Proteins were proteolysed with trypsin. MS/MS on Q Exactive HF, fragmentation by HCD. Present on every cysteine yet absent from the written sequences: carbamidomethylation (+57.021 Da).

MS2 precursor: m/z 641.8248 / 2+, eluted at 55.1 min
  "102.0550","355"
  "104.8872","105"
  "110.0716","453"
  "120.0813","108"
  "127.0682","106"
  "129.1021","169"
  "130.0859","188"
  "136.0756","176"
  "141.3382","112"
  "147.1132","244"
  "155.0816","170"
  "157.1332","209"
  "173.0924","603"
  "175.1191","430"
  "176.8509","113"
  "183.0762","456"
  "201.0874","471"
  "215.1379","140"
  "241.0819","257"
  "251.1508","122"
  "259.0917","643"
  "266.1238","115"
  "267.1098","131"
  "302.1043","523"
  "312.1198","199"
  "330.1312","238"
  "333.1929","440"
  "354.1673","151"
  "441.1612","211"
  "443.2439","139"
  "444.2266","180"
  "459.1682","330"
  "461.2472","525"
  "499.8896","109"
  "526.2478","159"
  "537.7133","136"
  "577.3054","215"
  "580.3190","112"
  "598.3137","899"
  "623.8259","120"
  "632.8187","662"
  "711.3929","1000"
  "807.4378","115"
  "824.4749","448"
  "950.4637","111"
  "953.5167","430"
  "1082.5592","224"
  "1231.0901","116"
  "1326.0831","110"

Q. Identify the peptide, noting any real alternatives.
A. EAEEIIHQWK [99%]

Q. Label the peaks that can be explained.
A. 147.11 y1 | 333.19 y2 | 461.25 y3 | 598.31 y4 | 711.39 y5 | 824.47 y6 | 953.52 y7 | 1082.56 y8 | 577.31 y9++ | 201.09 b2 | 330.13 b3 | 459.17 b4 | 950.46 b8 | 129.10 y1-H2O | 130.09 y1-NH3 | 443.24 y3-H2O | 444.23 y3-NH3 | 807.44 y6-NH3 | 183.08 b2-H2O | 312.12 b3-H2O | 441.16 b4-H2O | 102.06 a1 | 173.09 a2 | 632.82 p-H2O++ | 241.08 int EE-H2O | 251.15 int IH | 259.09 int EE | 266.12 int HQ | 110.07 imm(H)

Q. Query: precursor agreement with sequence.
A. m/z calculated: 641.8250. Resulting error: -0.2 ppm.

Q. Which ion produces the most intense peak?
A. Ion y5 is the peak at m/z 711.3929: the last 5 residues (IHQWK), charge 1+.

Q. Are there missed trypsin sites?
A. None.